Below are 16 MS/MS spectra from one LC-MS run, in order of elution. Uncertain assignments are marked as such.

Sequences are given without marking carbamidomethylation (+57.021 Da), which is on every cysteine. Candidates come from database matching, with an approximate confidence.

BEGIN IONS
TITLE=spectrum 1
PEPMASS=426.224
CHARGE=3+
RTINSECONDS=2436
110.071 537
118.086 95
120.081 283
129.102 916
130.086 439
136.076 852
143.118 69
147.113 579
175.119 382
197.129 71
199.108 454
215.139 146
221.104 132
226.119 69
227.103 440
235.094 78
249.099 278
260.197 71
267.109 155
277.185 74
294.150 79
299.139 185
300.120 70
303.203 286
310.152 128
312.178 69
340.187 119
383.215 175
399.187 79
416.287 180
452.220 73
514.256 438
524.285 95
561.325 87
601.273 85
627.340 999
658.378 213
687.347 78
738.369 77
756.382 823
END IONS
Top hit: KLM(ox)DNNELGVK 0.90
Assignments: [(129.10, "y1-H2O"), (130.09, "y1-NH3"), (147.11, "y1"), (303.20, "y3"), (416.29, "y4"), (601.27, "b5-NH3"), (756.38, "y7-NH3")]

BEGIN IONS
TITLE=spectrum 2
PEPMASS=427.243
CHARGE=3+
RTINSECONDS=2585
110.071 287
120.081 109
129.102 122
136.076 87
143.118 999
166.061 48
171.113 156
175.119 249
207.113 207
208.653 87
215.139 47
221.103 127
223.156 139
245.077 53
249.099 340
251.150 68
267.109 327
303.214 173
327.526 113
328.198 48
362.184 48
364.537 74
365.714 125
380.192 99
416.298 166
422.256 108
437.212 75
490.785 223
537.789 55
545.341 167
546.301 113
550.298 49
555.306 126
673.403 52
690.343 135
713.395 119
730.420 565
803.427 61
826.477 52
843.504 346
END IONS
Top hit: GIEHIGQELKR 0.99
Assignments: [(110.07, "H immonium"), (143.12, "a2"), (171.11, "b2"), (175.12, "y1"), (208.65, "y3^2"), (223.16, "internal HI-CO"), (249.10, "internal EH-H2O"), (251.15, "internal HI"), (267.11, "internal EH"), (303.21, "y2"), (327.53, "y8^3"), (328.20, "y5-H2O^2"), (362.18, "internal IEH-H2O"), (365.71, "y6^2"), (380.19, "internal IEH"), (416.30, "y3"), (422.26, "y7^2"), (437.21, "b4"), (490.79, "y8^2"), (545.34, "y4"), (546.30, "y9-H2O^2"), (550.30, "b5"), (555.31, "y9^2"), (673.40, "y5"), (713.40, "y6-NH3"), (730.42, "y6"), (826.48, "y7-NH3"), (843.50, "y7")]

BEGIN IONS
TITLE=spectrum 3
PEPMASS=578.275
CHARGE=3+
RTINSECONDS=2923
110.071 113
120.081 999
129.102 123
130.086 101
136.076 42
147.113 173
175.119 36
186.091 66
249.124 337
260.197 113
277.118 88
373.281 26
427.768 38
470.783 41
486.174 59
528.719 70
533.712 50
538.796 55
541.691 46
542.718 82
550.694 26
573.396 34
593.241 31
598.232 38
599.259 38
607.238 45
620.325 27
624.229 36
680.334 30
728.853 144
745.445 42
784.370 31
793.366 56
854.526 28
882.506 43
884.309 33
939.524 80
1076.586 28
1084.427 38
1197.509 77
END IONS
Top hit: FEGCYHGHGDSLLIK 0.99
Assignments: [(110.07, "H immonium"), (120.08, "F immonium"), (129.10, "y1-H2O"), (130.09, "y1-NH3"), (136.08, "Y immonium"), (147.11, "y1"), (249.12, "a2"), (260.20, "y2"), (277.12, "b2"), (373.28, "y3"), (538.80, "y10^2"), (573.40, "y5"), (620.33, "y11^2"), (624.23, "b11^2"), (728.85, "y13^2"), (745.45, "y7"), (784.37, "y14-H2O^2"), (882.51, "y8"), (939.52, "y9"), (1076.59, "y10")]

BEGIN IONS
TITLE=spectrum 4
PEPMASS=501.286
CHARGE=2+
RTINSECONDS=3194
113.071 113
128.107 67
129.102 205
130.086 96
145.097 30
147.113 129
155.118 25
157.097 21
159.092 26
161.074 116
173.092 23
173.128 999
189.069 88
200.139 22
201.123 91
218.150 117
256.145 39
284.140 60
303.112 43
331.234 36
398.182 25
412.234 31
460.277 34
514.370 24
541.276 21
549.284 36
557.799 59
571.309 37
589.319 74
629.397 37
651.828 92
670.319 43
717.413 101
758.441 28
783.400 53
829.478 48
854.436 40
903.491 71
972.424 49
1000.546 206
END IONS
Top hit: ATAEDIIIR 0.90
Assignments: [(145.10, "a2"), (173.09, "b2"), (514.37, "y4"), (629.40, "y5"), (758.44, "y6"), (829.48, "y7")]
Probable co-eluting peptide: TVGMNPWKEEIAK (3+, m/z 501.59): y1 147.11, b2 201.12, y2 218.15, y3 331.23, y4 460.28, y5 589.32, y6 717.41, y7 903.49, y8 1000.55

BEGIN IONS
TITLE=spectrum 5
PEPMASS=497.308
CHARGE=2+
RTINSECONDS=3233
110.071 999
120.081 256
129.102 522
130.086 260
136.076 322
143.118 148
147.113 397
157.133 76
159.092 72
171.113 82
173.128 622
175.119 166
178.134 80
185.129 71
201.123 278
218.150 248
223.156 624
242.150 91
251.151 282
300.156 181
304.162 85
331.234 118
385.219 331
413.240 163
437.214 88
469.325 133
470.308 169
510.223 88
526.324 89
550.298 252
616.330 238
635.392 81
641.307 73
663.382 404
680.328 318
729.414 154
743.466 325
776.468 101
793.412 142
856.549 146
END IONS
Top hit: HIGELLLAK 0.99
Assignments: [(110.07, "H immonium"), (129.10, "y1-H2O"), (130.09, "y1-NH3"), (143.12, "internal IG-CO"), (147.11, "y1"), (157.13, "internal LA-CO"), (171.11, "internal IG"), (185.13, "internal LA"), (201.12, "y2-NH3"), (218.15, "y2"), (223.16, "a2"), (251.15, "b2"), (300.16, "internal IGE"), (331.23, "y3"), (413.24, "internal IGEL"), (437.21, "b4"), (550.30, "b5"), (663.38, "b6"), (743.47, "y7"), (776.47, "b7"), (856.55, "y8")]

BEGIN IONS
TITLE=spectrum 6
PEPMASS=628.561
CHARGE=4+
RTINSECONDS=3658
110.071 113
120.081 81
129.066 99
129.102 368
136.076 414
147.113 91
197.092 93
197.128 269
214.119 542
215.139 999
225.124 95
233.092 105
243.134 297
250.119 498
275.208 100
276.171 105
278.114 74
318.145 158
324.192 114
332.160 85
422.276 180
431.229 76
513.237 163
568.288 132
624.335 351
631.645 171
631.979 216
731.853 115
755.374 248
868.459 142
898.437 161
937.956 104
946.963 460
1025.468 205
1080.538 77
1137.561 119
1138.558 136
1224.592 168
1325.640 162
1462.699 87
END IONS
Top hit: EIVNYPGYIHTSGPDLMSDFKK 0.99
Assignments: [(110.07, "H immonium"), (120.08, "F immonium"), (129.10, "y1-H2O"), (136.08, "Y immonium"), (147.11, "y1"), (214.12, "internal VN"), (215.14, "a2"), (225.12, "b2-H2O"), (243.13, "b2"), (250.12, "internal NY-CO"), (275.21, "y2"), (276.17, "internal FK"), (278.11, "internal NY"), (318.15, "internal YPG"), (324.19, "b3-H2O"), (422.28, "y3"), (431.23, "internal PGYI"), (568.29, "internal PGYIH"), (624.34, "y5"), (631.65, "y17^3"), (631.98, "y17^3 iso1"), (731.85, "y13^2"), (755.37, "y6"), (868.46, "y7"), (898.44, "y16^2"), (937.96, "y17-H2O^2"), (946.96, "y17^2"), (1080.54, "y9"), (1137.56, "y10"), (1138.56, "y10 iso1"), (1224.59, "y11"), (1325.64, "y12"), (1462.70, "y13")]

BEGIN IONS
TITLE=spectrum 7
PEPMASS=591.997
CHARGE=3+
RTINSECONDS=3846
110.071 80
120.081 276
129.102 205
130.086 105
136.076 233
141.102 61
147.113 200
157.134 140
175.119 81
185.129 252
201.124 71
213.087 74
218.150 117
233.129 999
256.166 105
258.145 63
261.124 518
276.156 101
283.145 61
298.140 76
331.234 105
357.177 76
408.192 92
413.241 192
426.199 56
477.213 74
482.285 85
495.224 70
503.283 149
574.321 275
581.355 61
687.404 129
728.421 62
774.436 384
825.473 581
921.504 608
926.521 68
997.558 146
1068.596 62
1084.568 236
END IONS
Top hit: APDVILNIDHIEPISK 0.60 or DSLITGVNTVQKAVSNK 0.15 or anything else 0.25
More than one peptide fits the precursor and some of the fragments.
Assignments under the best match: [(110.07, "H immonium"), (129.10, "y1-H2O"), (130.09, "y1-NH3"), (141.10, "a2"), (147.11, "y1"), (687.40, "y12-H2O^2")]

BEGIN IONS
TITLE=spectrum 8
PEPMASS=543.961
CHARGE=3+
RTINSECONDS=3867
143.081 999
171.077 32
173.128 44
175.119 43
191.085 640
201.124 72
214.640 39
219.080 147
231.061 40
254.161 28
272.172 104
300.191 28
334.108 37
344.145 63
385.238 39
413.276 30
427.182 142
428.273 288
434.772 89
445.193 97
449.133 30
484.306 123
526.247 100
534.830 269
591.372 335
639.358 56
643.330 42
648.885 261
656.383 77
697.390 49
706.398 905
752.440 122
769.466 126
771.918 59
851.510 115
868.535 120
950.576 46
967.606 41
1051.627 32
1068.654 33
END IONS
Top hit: SMDDLTVVILDRPR 0.99
Assignments: [(173.13, "internal TV-CO"), (175.12, "y1"), (191.09, "a2"), (201.12, "internal TV"), (214.64, "y3^2"), (219.08, "b2"), (231.06, "internal DD"), (254.16, "y2-H2O"), (272.17, "y2"), (300.19, "internal TVV"), (334.11, "b3"), (344.15, "internal DDL"), (385.24, "y6^2"), (413.28, "internal LTVV"), (428.27, "y3"), (434.77, "y7^2"), (445.19, "internal DDLT"), (449.13, "b4"), (484.31, "y8^2"), (534.83, "y9^2"), (591.37, "y10^2"), (639.36, "y5-NH3"), (648.89, "y11^2"), (656.38, "y5"), (697.39, "y12-H2O^2"), (706.40, "y12^2"), (752.44, "y6-NH3"), (769.47, "y6"), (771.92, "y13^2"), (851.51, "y7-NH3"), (868.54, "y7"), (950.58, "y8-NH3"), (967.61, "y8"), (1051.63, "y9-NH3"), (1068.65, "y9")]

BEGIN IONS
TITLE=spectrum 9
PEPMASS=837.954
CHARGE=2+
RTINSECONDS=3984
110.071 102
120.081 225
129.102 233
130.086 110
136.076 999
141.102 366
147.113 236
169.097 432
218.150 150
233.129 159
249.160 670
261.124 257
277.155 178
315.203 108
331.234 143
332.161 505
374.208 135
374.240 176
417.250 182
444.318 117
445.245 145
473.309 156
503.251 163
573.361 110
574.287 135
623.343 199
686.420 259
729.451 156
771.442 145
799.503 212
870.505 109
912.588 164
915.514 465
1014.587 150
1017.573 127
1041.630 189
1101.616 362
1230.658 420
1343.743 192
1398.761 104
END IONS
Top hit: APYIESVGEGVEILAK 0.99
Assignments: [(129.10, "y1-H2O"), (130.09, "y1-NH3"), (136.08, "Y immonium"), (141.10, "a2"), (147.11, "y1"), (169.10, "b2"), (218.15, "y2"), (233.13, "internal PY-CO"), (249.16, "internal YI-CO"), (261.12, "internal PY"), (277.16, "internal YI"), (331.23, "y3"), (332.16, "b3"), (374.21, "internal PYI"), (417.25, "a4"), (444.32, "y4"), (445.25, "b4"), (503.25, "internal PYIE"), (573.36, "y5"), (574.29, "b5"), (729.45, "y7"), (915.51, "y9"), (1014.59, "y10"), (1101.62, "y11"), (1230.66, "y12"), (1343.74, "y13")]

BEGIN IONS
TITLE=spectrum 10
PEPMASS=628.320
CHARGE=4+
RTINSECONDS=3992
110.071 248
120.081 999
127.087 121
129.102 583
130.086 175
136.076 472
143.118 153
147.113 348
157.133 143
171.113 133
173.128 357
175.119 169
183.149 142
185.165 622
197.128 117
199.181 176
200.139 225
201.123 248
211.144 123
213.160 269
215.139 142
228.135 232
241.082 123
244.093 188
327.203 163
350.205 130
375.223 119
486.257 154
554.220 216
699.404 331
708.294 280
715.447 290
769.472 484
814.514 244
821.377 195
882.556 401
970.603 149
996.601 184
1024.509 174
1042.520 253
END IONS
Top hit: DHAETPGIFENAEEGVVGEIIRK 0.90
Assignments: [(110.07, "H immonium"), (120.08, "F immonium"), (129.10, "y1-H2O"), (130.09, "y1-NH3"), (147.11, "y1"), (200.14, "y3-NH3^2"), (554.22, "b5"), (708.29, "b7"), (715.45, "y6"), (814.51, "y7"), (821.38, "b8"), (970.60, "y9")]

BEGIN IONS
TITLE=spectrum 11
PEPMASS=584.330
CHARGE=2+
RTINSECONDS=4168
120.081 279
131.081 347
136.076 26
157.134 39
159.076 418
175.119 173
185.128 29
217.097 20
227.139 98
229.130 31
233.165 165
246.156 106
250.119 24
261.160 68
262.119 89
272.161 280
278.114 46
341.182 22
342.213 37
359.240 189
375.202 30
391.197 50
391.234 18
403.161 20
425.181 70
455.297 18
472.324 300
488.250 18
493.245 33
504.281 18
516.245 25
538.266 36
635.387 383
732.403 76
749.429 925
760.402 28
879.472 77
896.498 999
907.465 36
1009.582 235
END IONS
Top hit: SALFNYLLAR 0.99
Assignments: [(120.08, "F immonium"), (131.08, "a2"), (136.08, "Y immonium"), (157.13, "internal AL-CO"), (159.08, "b2"), (175.12, "y1"), (185.13, "internal AL"), (229.13, "y2-NH3"), (233.17, "internal LF-CO"), (246.16, "y2"), (250.12, "internal NY-CO"), (261.16, "internal LF"), (262.12, "internal FN"), (272.16, "b3"), (278.11, "internal NY"), (342.21, "y3-NH3"), (359.24, "y3"), (375.20, "internal LFN"), (391.20, "internal NYL"), (425.18, "internal FNY"), (455.30, "y4-NH3"), (472.32, "y4"), (504.28, "internal NYLL"), (516.25, "b5-NH3"), (538.27, "internal LFNY"), (635.39, "y5"), (732.40, "y6-NH3"), (749.43, "y6"), (879.47, "y7-NH3"), (896.50, "y7"), (1009.58, "y8")]

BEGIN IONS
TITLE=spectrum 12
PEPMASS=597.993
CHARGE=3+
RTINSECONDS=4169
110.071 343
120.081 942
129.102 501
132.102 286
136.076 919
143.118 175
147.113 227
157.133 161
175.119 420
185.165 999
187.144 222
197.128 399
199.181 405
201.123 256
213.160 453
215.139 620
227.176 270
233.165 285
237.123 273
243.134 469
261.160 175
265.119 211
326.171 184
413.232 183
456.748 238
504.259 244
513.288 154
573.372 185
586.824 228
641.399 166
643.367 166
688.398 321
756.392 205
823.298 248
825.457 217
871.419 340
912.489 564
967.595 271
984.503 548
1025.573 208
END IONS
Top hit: ELTYLFISHDLSVVR 0.99
Assignments: [(110.07, "H immonium"), (120.08, "F immonium"), (136.08, "Y immonium"), (175.12, "y1"), (201.12, "internal IS"), (215.14, "a2"), (233.17, "internal LF-CO"), (237.12, "internal TY-CO"), (243.13, "b2"), (261.16, "internal LF"), (265.12, "internal TY"), (326.17, "b3-H2O"), (413.23, "y7^2"), (456.75, "y8^2"), (513.29, "y9^2"), (573.37, "y5"), (586.82, "y10^2"), (643.37, "y11^2"), (688.40, "y6"), (825.46, "y7"), (912.49, "y8"), (1025.57, "y9")]

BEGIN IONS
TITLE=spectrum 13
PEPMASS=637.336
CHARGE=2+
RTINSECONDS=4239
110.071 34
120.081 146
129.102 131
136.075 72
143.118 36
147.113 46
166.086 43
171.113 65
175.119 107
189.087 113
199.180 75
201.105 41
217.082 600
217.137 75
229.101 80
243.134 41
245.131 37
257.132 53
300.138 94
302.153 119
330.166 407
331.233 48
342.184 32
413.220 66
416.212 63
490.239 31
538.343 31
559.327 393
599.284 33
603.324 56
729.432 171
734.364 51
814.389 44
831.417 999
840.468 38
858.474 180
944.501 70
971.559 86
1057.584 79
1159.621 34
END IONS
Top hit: SELIPMIWER 0.99
Assignments: [(175.12, "y1"), (189.09, "a2"), (201.11, "internal PM-CO"), (217.08, "b2"), (217.14, "internal MI-CO"), (229.10, "internal PM"), (243.13, "internal EL"), (245.13, "internal MI"), (330.17, "b3"), (342.18, "internal IPM"), (416.21, "y6^2"), (490.24, "y3"), (603.32, "y4"), (734.36, "y5"), (814.39, "y6-NH3"), (831.42, "y6"), (944.50, "y7"), (1057.58, "y8")]
Probable co-eluting peptide: LGMLEGIPMALK (2+, m/z 636.86): y1 147.11, b2 171.11, b3 302.15, y3 331.23, y5 559.33, y7 729.43, y8 858.47, y9 971.56, y11 1159.62

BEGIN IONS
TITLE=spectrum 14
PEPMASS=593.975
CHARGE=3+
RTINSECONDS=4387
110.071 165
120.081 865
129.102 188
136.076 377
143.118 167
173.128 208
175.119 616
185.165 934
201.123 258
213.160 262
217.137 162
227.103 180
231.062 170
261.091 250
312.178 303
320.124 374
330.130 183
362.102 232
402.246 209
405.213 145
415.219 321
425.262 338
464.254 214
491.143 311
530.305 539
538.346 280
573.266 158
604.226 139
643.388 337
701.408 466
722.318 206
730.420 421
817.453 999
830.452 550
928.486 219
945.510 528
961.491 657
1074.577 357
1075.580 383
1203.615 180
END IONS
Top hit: FGDIMSAIQSSIQQVR 0.99
Assignments: [(120.08, "F immonium"), (175.12, "y1"), (320.12, "b3"), (402.25, "y3"), (464.25, "y8-H2O^2"), (530.31, "y4"), (643.39, "y5"), (722.32, "b7"), (730.42, "y6"), (817.45, "y7"), (928.49, "y8-NH3"), (945.51, "y8")]
Probable co-eluting peptide: IVDDMELMEYLIHR (3+, m/z 592.96): b2 213.16, y2 312.18, y3 425.26, y4 538.35, y5 701.41, y6 830.45, y7 961.49, y8 1074.58, y9 1203.62

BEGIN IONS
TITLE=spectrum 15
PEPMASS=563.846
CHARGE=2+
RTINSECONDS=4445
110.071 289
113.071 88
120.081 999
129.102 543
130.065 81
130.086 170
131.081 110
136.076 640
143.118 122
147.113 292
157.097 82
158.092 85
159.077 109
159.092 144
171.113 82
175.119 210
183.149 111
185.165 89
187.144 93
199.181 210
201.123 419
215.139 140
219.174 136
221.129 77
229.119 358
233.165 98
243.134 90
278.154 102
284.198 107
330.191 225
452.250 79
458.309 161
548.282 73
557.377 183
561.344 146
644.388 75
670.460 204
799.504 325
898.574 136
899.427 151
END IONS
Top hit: DLVEIVGILR 0.99
Assignments: [(158.09, "y1-NH3"), (175.12, "y1"), (201.12, "a2"), (229.12, "b2"), (284.20, "internal GIL"), (458.31, "y4"), (557.38, "y5"), (670.46, "y6"), (799.50, "y7"), (898.57, "y8")]

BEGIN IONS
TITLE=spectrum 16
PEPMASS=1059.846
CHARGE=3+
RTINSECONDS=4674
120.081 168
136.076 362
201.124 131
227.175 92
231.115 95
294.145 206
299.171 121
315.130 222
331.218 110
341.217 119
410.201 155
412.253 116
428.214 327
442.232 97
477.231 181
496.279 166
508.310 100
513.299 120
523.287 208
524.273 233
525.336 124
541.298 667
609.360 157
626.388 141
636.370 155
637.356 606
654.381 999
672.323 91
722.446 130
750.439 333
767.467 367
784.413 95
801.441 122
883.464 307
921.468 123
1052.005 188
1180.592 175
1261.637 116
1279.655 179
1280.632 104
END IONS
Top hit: ISLEDGTPIDMEAYYTVVTNDFLITGGDK 0.60 or anything else 0.40
Assignments: [(120.08, "F immonium"), (136.08, "Y immonium"), (201.12, "b2"), (477.23, "y5"), (1180.59, "y11"), (1261.64, "y12-H2O"), (1279.66, "y12")]

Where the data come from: The peptides result from digestion with trypsin. Acquisition: HCD on Orbitrap Exploris 480.